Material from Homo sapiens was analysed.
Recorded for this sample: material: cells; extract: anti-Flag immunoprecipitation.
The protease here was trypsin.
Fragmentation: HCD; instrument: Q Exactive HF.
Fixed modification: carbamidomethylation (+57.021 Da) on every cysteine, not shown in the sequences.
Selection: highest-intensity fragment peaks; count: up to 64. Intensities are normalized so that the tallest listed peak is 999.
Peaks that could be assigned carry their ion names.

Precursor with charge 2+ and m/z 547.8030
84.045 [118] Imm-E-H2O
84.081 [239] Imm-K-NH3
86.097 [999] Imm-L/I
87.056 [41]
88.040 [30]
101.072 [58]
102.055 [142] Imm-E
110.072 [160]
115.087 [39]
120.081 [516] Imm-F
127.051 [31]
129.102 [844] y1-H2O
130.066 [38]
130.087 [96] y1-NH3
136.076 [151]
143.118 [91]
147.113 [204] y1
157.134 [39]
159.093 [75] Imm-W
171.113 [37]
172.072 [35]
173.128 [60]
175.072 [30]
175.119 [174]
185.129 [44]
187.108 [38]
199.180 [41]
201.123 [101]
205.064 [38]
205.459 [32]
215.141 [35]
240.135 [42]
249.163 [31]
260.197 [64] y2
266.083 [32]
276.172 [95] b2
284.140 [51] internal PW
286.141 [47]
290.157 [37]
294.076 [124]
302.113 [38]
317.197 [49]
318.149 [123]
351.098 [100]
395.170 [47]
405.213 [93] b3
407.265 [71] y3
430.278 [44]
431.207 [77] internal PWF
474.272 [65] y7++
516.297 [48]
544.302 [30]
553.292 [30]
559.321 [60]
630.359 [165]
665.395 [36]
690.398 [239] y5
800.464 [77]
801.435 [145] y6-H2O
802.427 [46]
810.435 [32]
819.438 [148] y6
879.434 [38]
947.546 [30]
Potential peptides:
#1 FKEPWFLK | 0.99
Elemental formula: C57H79N11O11
Calculated mass: 1093.5961 Da
Precursor mass error: -4.2 ppm
Cleavages seen: 6 of 7
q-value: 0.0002
Order not shown by the fragments: P4-W5